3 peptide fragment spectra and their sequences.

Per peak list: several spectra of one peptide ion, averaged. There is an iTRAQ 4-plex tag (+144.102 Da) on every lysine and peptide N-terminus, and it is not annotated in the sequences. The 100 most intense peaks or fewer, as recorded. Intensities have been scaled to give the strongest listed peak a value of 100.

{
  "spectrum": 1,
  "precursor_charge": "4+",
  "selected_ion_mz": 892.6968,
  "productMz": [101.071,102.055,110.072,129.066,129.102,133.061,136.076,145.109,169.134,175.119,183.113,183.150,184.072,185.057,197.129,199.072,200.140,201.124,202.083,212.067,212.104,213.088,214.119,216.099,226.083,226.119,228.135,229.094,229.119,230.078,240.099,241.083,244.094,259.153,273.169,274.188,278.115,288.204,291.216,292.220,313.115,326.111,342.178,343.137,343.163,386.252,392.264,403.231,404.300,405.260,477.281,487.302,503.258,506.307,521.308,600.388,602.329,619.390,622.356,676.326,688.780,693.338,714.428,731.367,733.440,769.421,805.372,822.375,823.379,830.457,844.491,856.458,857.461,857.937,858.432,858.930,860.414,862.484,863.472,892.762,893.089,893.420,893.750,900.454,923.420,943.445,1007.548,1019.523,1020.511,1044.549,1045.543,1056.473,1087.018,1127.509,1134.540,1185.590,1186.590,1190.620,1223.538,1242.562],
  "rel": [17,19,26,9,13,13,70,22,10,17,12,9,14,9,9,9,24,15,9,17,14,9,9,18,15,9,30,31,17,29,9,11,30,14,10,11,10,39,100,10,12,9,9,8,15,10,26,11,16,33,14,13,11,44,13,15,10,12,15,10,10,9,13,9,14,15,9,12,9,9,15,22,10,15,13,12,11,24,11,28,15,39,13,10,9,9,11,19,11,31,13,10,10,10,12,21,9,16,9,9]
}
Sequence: QITLNDTNINESQGSDIYNIDNVENITNK (highly likely, 90%)
Fragment annotation: 291.22 [y1]; 405.26 [y2]; 506.31 [y3]; 619.39 [y4]; 733.44 [y5]; 862.48 [y6]; 1190.62 [y9]; 273.17 [b1]; 386.25 [b2]; 487.30 [b3]; 600.39 [b4]; 714.43 [b5]; 1044.55 [b8]; 274.19 [y1-NH3]; 342.18 [internal NIN]; 343.16 [internal LND]; 101.07 [immonium Q]; 102.06 [immonium E]; 136.08 [immonium Y]; 145.11 [intact tag]; 292.22 [y1 M+1]; 863.47 [y6 M+1]; 1045.54 [b8 M+1]

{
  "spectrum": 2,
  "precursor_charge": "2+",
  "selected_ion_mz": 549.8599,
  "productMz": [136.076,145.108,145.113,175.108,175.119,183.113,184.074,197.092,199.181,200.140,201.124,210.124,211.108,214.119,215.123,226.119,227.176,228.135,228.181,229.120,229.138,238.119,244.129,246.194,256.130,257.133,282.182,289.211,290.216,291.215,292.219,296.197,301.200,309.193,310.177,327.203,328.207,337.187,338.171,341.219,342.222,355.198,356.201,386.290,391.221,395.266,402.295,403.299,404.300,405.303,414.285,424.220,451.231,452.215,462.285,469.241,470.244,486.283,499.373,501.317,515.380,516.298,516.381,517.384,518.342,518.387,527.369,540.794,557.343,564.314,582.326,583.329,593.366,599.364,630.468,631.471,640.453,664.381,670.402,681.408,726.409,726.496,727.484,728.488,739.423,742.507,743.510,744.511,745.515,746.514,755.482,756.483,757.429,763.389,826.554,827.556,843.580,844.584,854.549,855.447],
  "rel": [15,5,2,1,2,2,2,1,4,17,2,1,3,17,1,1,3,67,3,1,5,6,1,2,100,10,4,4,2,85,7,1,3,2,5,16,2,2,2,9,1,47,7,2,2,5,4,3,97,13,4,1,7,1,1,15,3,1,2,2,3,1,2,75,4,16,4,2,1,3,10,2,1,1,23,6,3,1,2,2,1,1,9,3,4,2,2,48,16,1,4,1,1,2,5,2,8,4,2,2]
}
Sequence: Q[Gln->pyro-Glu]VGGLLLK (almost certain, 99%)
Fragment annotation: 291.22 [y1]; 404.30 [y2]; 517.38 [y3]; 630.47 [y4]; 744.51 [y6]; 843.58 [y7]; 386.29 [y2-H2O]; 499.37 [y3-H2O]; 727.48 [y6-NH3]; 826.55 [y7-NH3]; 199.18 [internal LL-CO]; 214.12 [internal VGG]; 227.18 [internal LL]; 228.14 [internal GGL]; 327.20 [internal VGGL]; 341.22 [internal GGLL]; 145.11 [intact tag]; 215.12 [internal VGG M+1]; 229.14 [internal GGL M+1]; 292.22 [y1 M+1]; 328.21 [internal VGGL M+1]; 342.22 [internal GGLL M+1]; 405.30 [y2 M+1]; 518.39 [y3 M+1]; 631.47 [y4 M+1]; 728.49 [y6-NH3 M+1]; 745.52 [y6 M+1]; 746.51 [y6 M+2]; 827.56 [y7-NH3 M+1]; 844.58 [y7 M+1]

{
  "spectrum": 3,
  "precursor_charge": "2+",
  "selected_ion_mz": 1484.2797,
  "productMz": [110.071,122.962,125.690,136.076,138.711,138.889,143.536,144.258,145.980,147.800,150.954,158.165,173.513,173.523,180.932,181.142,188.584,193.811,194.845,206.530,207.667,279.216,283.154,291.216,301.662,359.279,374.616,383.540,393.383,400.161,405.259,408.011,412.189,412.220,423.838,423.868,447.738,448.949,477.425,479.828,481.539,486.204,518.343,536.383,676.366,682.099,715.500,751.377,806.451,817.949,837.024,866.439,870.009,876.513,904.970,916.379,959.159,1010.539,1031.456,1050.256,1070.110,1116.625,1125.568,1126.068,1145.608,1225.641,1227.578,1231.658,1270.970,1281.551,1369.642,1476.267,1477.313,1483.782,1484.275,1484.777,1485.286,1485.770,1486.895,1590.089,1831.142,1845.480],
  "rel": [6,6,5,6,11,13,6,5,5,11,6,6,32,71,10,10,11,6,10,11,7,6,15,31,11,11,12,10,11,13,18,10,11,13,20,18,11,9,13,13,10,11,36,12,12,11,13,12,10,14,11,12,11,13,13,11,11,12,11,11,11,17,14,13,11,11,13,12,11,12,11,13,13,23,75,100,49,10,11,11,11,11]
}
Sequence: RLFAQLAGDDMEVSATELMNILNK (highly likely, 90%)
Fragment annotation: 291.22 [y1]; 405.26 [y2]; 518.34 [y3]; 876.51 [y6]; 1116.63 [b9]; 1231.66 [b10]; 1484.28 [precursor++]; 1484.78 [precursor++ M+1]; 1485.29 [precursor++ M+2]; 1485.77 [precursor++ M+3]

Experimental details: Source organism: Plasmodium falciparum. Spectra were acquired by HCD fragmentation.